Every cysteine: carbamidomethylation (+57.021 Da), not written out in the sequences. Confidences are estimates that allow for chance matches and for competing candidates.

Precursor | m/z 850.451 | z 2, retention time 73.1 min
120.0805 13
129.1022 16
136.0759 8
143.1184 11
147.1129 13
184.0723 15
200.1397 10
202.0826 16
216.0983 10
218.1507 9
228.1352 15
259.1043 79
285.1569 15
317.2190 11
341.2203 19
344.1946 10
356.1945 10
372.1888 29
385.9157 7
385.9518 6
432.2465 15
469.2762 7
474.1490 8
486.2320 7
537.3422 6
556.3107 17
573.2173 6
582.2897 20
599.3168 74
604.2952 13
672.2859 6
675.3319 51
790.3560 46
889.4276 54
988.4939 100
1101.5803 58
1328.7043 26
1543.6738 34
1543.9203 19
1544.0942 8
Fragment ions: 147.11 (y1 +K); 218.15 (y2 +A); 317.22 (y3 +V); 432.25 (y4 +D); 604.30 (y6 +GD); 675.33 (y7 +A); 790.36 (y8 +D); 889.43 (y9 +V); 988.49 (y10 +V); 1101.58 (y11 +I); 1328.70 (y13 +NL); 202.08 (b2 +[Carbamyl]-SA); 259.10 (b3 +G); 372.19 (b4 +I); 486.23 (b5 +N); 599.32 (b6 +L); 129.10 (y1-18); 200.14 (y2-18); 184.07 (b2-18); 582.29 (b6-17); 344.19 (a4); 228.14 (internal IN); 285.16 (internal GIN); 341.22 (internal INL); 356.19 (internal AGIN)
First choice: [Carbamyl]-SAGINLIVVDAGDDVAK
ID confidence: very likely, 85%
Modified residues: carbamylation on the N-terminus
Molecular formula: C72H122N20O27
Share of listed intensity explained: 82%
Bonds covered: 14 of 16
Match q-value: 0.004

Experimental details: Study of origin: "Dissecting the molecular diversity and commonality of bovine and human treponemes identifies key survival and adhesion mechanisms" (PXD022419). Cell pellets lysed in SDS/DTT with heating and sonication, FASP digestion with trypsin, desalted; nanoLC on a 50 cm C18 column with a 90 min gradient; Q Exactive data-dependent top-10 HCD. Conditions of this sample: organism: Treponema phagedenis; material: cell pellet. Peptides were generated by digestion with trypsin. The instrument in this experiment was Q Exactive.